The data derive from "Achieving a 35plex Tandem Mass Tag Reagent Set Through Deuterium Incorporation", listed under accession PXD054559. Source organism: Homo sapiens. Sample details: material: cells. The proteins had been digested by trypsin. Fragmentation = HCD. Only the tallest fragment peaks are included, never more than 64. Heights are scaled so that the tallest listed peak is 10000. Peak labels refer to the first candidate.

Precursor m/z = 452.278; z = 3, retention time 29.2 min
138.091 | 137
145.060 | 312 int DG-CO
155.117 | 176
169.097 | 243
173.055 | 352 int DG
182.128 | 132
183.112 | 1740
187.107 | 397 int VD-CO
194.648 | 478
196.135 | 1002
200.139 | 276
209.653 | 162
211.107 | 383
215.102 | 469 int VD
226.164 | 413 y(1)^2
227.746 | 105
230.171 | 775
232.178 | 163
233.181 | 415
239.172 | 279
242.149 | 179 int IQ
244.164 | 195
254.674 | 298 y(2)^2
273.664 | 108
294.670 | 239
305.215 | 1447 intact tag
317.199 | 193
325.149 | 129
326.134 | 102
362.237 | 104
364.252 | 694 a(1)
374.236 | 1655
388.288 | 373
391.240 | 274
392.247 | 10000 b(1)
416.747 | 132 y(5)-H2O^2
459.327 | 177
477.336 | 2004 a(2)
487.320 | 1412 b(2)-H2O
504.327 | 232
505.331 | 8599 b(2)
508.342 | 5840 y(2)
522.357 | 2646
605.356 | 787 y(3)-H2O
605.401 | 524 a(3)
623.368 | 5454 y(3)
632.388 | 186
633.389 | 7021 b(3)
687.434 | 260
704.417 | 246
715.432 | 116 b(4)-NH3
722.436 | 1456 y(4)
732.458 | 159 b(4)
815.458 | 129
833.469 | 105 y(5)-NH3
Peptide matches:
1. [TMTpro]-SIQVDGK[TMTpro] 99%
Elemental formula: C47[13C]14H105N11[15N]4O18; Monoisotopic mass: 1353.8113 Da; Share of listed intensity explained: 78%; Order not shown by the fragments: none